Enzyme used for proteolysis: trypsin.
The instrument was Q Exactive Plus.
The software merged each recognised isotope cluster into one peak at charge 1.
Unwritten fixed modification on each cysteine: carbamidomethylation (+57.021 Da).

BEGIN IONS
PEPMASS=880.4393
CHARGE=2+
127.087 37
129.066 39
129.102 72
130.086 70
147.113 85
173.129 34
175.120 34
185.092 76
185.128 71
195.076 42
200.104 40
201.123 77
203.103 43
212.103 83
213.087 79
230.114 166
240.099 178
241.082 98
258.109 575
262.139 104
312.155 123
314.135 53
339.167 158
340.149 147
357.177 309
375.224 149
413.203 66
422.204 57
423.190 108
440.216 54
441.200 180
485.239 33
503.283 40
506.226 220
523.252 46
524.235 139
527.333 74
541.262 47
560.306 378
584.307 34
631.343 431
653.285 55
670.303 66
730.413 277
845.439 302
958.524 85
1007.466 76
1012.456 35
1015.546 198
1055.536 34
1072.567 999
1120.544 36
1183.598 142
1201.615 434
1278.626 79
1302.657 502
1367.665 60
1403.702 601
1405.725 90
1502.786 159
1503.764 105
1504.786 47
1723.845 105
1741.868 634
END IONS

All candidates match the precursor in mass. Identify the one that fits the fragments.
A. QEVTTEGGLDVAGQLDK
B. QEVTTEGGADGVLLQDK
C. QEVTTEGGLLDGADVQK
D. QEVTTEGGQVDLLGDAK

Answer: A

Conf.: near certain
Fragment matches: 129.066 is int(AG), 129.102 is y1-H2O, 130.086 is y1-NH3, 147.113 is y1, 173.129 is int(VT-CO), 185.092 is int(TT-H2O), 201.123 is int(VT), 203.103 is int(TT), 230.114 is a2, 240.099 is b2-H2O, 241.082 is b2-NH3, 258.109 is b2, 262.139 is y2, 339.167 is b3-H2O, 340.149 is b3-NH3, 357.177 is b3, 375.224 is y3, 440.216 is b4-H2O, 441.200 is b4-NH3, 503.283 is y4, 541.262 is b5-H2O, 560.306 is y5, 631.343 is y6, 670.303 is b6-H2O, 730.413 is y7, 845.439 is y8, 958.524 is y9, 1012.456 is b10-H2O, 1015.546 is y10, 1055.536 is y11-NH3, 1072.567 is y11, 1183.598 is y12-H2O, 1201.615 is y12, 1302.657 is y13, 1403.702 is y14, 1502.786 is y15, 1503.764 is y15 M+1, 1504.786 is y15 M+2